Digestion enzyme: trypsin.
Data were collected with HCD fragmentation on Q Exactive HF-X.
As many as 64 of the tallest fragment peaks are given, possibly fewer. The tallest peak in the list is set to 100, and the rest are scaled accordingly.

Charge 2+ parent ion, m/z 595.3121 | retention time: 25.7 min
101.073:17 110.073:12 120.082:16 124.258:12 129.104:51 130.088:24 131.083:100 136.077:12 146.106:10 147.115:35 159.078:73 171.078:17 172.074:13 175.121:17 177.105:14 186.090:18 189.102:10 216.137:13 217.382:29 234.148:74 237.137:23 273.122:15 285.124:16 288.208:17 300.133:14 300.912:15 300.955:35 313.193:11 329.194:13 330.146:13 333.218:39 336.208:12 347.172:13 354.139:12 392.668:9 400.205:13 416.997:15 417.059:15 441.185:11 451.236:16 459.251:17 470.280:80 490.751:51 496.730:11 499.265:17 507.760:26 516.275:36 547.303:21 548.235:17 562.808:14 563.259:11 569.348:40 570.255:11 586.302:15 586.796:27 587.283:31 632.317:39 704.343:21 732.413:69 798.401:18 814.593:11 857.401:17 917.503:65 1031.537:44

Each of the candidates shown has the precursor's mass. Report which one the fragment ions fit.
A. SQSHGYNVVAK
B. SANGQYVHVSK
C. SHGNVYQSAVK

B, that is, SANGQYVHVSK. Matched fragment ions of the b and y series: 1 for A, 13 for B and 1 for C.

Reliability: firm
Marked peaks: a2 at 131.083 | y4 at 470.280 | y2 at 234.148 | b2 at 159.078 | y6 at 732.413 | y8 at 917.503 | y1-H2O at 129.104 | y9 at 1031.537 | y5 at 569.348 | y3 at 333.218 | y9^2+ at 516.275 | y1 at 147.115 | precursor-NH3^2+ at 586.796 | y9-NH3^2+ at 507.760 | y1-NH3 at 130.088 | internal-VH at 237.137 | internal-AN at 186.090 | y8^2+ at 459.251 | b8 at 857.401 | imm Q at 101.073 | b3 at 273.122 | precursor-H2O^2+ at 586.302 | internal-NGQ at 300.133 | b4 at 330.146 | y2-H2O at 216.137 | internal-YVH at 400.205 | internal-NG at 172.074 | imm H at 110.073 | imm Y at 136.077 | internal-VHV at 336.208